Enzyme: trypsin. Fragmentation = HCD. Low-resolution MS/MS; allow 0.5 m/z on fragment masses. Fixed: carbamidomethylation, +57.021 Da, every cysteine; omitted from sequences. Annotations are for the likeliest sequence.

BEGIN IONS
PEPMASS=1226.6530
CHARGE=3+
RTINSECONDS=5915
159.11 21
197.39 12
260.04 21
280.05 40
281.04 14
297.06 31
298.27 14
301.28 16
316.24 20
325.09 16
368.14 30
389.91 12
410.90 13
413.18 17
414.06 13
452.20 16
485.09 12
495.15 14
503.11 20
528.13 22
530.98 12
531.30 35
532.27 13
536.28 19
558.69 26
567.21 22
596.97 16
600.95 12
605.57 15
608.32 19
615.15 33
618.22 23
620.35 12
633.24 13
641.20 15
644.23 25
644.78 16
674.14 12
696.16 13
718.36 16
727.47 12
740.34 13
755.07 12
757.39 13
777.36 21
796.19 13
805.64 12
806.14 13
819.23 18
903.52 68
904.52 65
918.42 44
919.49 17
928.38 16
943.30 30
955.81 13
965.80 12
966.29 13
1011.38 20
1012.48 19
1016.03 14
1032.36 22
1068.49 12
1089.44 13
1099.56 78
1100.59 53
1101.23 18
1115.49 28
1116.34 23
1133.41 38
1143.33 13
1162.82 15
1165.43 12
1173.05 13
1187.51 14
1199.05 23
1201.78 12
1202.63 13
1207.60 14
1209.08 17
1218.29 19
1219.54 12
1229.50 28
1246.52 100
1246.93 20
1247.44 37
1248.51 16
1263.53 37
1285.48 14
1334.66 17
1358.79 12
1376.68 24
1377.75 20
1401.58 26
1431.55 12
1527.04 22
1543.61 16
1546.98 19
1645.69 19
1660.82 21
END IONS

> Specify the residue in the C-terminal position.
K, that is, lysine.

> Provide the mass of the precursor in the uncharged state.
Result 3676.937 Da; calc: (m/z − 1.00728) × 3.

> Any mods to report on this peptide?
No, none to report.

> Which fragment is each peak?
y2 +LK (260.04) | y4 +YI (536.28) | y6^2 +QA (368.14) | y8 +PA (903.52) | y8^2 (452.20) | y10 +PV (1099.56) | y12 +NY (1376.68) | y15 +NGI (1660.82) | y19^2 (1068.49) | b7 (819.23) | b8 +V (918.42) | b9 +N (1032.36) | b10 +T (1133.41) | b10^2 (567.21) | b11 +L (1246.52) | b14 +PSI (1543.61) | b22^2 (1209.08) | y6-17 (718.36) | b11-17 (1229.50) | a5 (633.24) | b8 M+1 (919.49) | y10 M+1 (1100.59) | y12 M+1 (1377.75)

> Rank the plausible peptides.
HYISCSAVNTLPSIIFTINGINYPVPAQAYILK
Reliability: 0.99

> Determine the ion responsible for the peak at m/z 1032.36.
m/z: 1032.36 | Ion: b9 | Description: the first 9 residues (HYISCSAVN), charge 1+

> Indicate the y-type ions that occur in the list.
y2, y4, y6, y8, y10, y12, y15 and y19.